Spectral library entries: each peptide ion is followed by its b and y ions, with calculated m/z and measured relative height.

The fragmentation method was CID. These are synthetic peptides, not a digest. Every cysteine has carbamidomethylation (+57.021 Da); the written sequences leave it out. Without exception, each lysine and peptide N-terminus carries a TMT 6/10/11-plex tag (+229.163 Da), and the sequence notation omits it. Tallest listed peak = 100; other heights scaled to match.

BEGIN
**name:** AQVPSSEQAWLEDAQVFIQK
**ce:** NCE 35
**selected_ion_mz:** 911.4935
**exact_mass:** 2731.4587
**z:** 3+
301.207:4 "b1"
376.276:37 "y1"
382.747:2 "y4^2"
429.266:11 "b2"
432.281:2 "y5^2"
496.311:2 "y6^2"
504.334:46 "y2"
528.334:30 "b3"
531.829:2 "y7^2"
589.343:4 "y8^2"
617.418:32 "y3"
625.387:2 "b4"
653.864:4 "y9^2"
710.406:5 "y10^2"
712.419:9 "b5"
764.487:100 "y4"
803.446:11 "y11^2"
838.964:4 "y12^2"
863.555:29 "y5"
902.993:12 "y13^2"
928.494:5 "b7"
991.614:16 "y6"
1011.031:5 "y15^2"
1054.547:2 "y16^2"
1056.552:5 "b8"
1062.651:5 "y7"
1127.589:21 "b9"
1152.607:7 "y18^2"
1177.678:11 "y8"
1306.720:7 "y9"
1313.669:21 "b10"
1419.804:2 "y10"
1426.753:11 "b11"
1555.795:9 "b12"
1741.859:5 "b14"
1869.918:4 "b15"
END

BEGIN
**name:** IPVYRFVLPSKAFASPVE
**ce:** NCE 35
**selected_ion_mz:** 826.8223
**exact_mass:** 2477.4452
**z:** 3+
343.254:9 "b1"
344.182:4 "y3"
429.774:2 "b5^2"
431.214:1 "y4"
539.375:2 "b3"
552.842:2 "b7^2"
609.384:3 "b8^2"
702.439:3 "b4"
880.055:3 "b11^2"
889.014:1 "y14^2"
915.574:4 "b12^2"
970.546:1 "y15^2"
989.108:6 "b13^2"
1024.627:10 "b14^2"
1068.606:100 "y17^2"
1104.677:1 "b7"
1166.203:1 "b17^2"
1217.761:2 "b8"
1261.699:5 "y10"
END

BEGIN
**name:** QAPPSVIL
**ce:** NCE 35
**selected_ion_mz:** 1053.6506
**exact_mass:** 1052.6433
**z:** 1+
358.229:20 "b1"
429.266:40 "b2"
526.319:6 "b3"
528.339:2 "y5"
625.392:100 "y6"
696.429:12 "y7"
710.403:18 "b5"
809.472:76 "b6"
922.556:87 "b7"
END

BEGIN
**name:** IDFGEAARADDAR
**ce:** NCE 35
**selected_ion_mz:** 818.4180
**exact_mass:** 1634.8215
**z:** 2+
246.156:31 "y2"
343.254:3 "b1"
361.183:13 "y3"
458.281:34 "b2"
547.247:2 "y5"
580.817:5 "b9^2"
589.781:25 "y11^2"
605.350:2 "b3"
638.330:8 "b10^2"
647.295:3 "y12^2"
662.371:1 "b4"
695.844:17 "b11^2"
703.348:2 "y6"
731.362:15 "b12^2"
774.385:3 "y7"
791.414:15 "b5"
845.422:6 "y8"
862.451:1 "b6"
933.488:18 "b7"
1031.486:2 "y10"
1089.589:4 "b8"
1160.626:8 "b9"
1178.555:22 "y11"
1275.653:37 "b10"
1293.582:3 "y12"
1390.680:100 "b11"
1461.717:4 "b12"
END

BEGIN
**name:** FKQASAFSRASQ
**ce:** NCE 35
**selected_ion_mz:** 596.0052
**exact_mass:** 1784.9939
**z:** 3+
234.108:8 "y2"
305.146:1 "y3"
367.752:39 "b2^2"
377.239:17 "b1"
383.696:1 "y7^2"
427.212:3 "y8^2"
431.781:62 "b3^2"
461.247:4 "y4"
462.730:3 "y9^2"
467.300:83 "b4^2"
510.816:79 "b5^2"
526.760:3 "y10^2"
546.334:100 "b6^2"
548.279:17 "y5"
619.869:75 "b7^2"
663.385:34 "b8^2"
695.347:27 "y6"
705.389:83 "y11^2"
734.497:8 "b2"
741.435:21 "b9^2"
766.384:32 "y7"
776.954:6 "b10^2"
820.470:30 "b11^2"
853.416:61 "y8"
862.555:3 "b3"
924.453:25 "y9"
933.592:1 "b4"
1052.512:14 "y10"
END